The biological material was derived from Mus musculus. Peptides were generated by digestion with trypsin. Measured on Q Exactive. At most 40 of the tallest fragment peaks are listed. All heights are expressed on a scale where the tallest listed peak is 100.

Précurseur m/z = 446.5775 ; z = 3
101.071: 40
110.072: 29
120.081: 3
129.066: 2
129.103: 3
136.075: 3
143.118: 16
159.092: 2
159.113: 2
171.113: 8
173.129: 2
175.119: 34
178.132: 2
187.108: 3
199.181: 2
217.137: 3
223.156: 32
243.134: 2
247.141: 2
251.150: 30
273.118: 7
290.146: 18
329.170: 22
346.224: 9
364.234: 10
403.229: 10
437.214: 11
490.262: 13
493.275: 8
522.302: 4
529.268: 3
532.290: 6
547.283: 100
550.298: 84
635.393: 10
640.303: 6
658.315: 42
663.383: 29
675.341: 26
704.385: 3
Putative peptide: HIIEGLQGSLDR 99%
Molecular formula: C57H96N18O19
Error: +0.6 ppm
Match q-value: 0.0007
Source protein: Potassium voltage-gated channel, shaker-related subfamily, beta member 3 (Kcnab3, Q8VD73)
Protein positions: 176-187
Protein's organism: Mus musculus
Order not fixed by the main ion series: H1-I2
Marked peaks:
- imm. Q, 101.07
- imm. H, 110.07
- int GL-CO, 143.12
- int GL, 171.11
- y1, 175.12
- a2, 223.16
- int IE, 243.13
- b4²⁺, 247.14
- b2, 251.15
- y2-NH3, 273.12
- y2, 290.15
- y6-H2O²⁺, 329.17
- b3-H2O, 346.22
- b3, 364.23
- y3, 403.23
- y4, 490.26
- b4, 493.28
- a5, 522.30
- y5-H2O, 529.27
- b5-H2O, 532.29
- y5, 547.28
- b5, 550.30
- y6-NH3, 658.32
- b6, 663.38
- y6, 675.34